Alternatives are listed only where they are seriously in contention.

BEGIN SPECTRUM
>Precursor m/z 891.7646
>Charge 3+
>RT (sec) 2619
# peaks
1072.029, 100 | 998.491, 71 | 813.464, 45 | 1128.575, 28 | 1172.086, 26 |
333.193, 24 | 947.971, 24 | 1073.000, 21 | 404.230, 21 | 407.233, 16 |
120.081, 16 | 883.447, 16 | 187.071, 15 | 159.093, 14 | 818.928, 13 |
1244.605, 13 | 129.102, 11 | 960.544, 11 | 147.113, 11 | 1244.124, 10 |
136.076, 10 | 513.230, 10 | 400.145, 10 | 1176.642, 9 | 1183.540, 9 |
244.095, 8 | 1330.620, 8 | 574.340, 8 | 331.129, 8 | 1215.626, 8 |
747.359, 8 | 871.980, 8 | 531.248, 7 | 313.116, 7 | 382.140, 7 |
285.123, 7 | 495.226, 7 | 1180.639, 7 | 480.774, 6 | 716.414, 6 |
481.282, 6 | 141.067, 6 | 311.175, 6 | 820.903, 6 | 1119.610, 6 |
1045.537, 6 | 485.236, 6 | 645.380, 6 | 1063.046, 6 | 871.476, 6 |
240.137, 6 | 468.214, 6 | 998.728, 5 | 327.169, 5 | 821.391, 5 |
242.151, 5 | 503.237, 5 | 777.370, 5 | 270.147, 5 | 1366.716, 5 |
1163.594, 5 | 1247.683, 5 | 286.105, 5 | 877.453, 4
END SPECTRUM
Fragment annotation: {"y1": 147.113, "y2": 333.193, "y3": 404.230, "y5": 574.340, "y6": 645.380, "y7": 716.414, "y8": 813.464, "y8++": 407.233, "y9": 960.544, "y9++": 480.774, "y11": 1180.639, "y12": 1366.716, "y14++": 818.928, "y15++": 883.447, "y16++": 947.971, "y17++": 998.491, "y18++": 1072.029, "y19++": 1128.575, "y20++": 1172.086, "y21++": 1215.626, "y22++": 1244.124, "b2": 187.071, "b3": 244.095, "b4": 331.129, "b6": 531.248, "y1-H2O": 129.102, "y11-NH3": 1163.594, "y18-H2O++": 1063.046, "b4-H2O": 313.116, "b5-H2O": 400.145, "b6-H2O": 513.230, "int. PAA": 240.137, "int. AAV": 242.151, "int. PAAA": 311.175, "int. PAAAVA": 481.282, "Imm-F": 120.081, "Imm-Y": 136.076, "Imm-W": 159.093}
Assignment: ADGSSLFTEENRWGYFPAAAVAWK [high, 99%]
Elemental formula: C124H173N31O36 | Precursor mass error: +2.3 ppm | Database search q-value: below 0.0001 | Residues whose order the peaks leave open: A1-D2, N11-R12, G14-Y15, A20-V21

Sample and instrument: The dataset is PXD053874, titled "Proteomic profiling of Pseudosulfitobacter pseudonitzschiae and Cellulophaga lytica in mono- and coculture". Species in the dataset: Cellulophaga lytica and Pseudosulfitobacter pseudonitzschiae. The sample: material: cells from agar colonies; medium: RMAR agar (1.2% agar). Digestion of the proteins employed trypsin. Data were collected with HCD fragmentation on Orbitrap Exploris 480.